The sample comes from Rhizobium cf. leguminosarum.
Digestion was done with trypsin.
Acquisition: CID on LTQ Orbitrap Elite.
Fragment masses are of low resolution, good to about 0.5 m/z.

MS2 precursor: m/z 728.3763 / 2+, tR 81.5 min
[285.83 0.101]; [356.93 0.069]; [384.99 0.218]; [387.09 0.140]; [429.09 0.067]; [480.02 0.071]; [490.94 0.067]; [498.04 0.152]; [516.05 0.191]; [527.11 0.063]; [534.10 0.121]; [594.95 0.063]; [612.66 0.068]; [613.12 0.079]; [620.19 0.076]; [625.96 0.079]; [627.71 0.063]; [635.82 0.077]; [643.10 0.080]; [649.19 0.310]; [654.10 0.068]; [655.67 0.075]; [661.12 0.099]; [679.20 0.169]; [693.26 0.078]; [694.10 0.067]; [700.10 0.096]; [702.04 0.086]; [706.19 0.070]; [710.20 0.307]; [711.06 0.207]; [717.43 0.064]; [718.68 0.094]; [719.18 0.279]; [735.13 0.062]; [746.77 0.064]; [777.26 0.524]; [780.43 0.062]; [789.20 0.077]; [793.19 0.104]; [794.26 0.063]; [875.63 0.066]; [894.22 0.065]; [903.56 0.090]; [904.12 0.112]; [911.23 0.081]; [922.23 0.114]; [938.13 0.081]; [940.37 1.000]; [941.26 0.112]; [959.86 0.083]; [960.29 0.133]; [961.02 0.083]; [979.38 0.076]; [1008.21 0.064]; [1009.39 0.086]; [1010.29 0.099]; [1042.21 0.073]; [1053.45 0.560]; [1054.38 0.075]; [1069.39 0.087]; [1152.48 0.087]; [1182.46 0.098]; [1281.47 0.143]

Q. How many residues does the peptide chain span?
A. 12 residues.

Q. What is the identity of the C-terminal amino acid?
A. Arginine [R].

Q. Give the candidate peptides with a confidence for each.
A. TDSVLYQDFLVR, confident, 99%

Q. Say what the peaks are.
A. b3-H2O 285.83, b4-H2O 384.99, y3 387.09, b5-H2O 498.04, b5 516.05, y8++ 527.11, y4 534.10, y10++ 620.19, y5 649.19, b6-H2O 661.12, b6 679.20, precursor-H2O++ 719.18, y6 777.26, b7-H2O 789.20, a8 894.22, b8 922.23, y7 940.37, y7 13C 941.26, y8 1053.45, y8 13C 1054.38, b9 1069.39, y9 1152.48, b10 1182.46, b11 1281.47

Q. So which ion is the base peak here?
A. The ion y7 accounts for m/z 940.37: the last 7 residues (YQDFLVR), charge 1+.

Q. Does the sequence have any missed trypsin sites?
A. Zero missed sites.